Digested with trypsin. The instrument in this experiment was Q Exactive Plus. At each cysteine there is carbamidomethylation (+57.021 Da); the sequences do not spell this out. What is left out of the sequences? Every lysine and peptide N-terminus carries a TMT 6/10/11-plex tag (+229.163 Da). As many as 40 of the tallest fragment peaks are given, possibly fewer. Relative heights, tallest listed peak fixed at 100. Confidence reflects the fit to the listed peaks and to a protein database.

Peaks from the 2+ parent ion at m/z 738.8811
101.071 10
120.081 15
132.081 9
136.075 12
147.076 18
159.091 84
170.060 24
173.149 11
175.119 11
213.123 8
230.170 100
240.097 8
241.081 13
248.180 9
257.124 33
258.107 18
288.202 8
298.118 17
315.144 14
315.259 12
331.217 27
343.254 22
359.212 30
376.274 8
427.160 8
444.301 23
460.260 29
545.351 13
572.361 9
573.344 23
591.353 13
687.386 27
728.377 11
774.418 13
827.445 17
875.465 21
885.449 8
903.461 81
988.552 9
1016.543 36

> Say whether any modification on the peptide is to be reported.
None to report.

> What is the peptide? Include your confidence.
TIQDSEIWQQ (confident)

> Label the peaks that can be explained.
{"Q immonium": 101.071, "y1": 147.076, "W immonium": 159.091, "tag ion": 230.170, "y2-H2O": 257.124, "y2-NH3": 258.107, "b1": 331.217, "b2": 444.301, "b3": 572.361, "b4": 687.386, "b5": 774.418, "a6": 875.465, "b6-H2O": 885.449, "b6": 903.461, "a7": 988.552, "b7": 1016.543}

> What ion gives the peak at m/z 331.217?
m/z 331.217 is b1: the first residue (T), charge 1+.

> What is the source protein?
BPI fold containing family A member 2 (BPIFA2, F7DU87), residues 64 to 73 (not unique: other genes encoding it, 1).

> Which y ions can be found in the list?
y1.

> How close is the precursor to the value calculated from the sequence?
Calculated m/z: 738.8802; error: +1.2 ppm.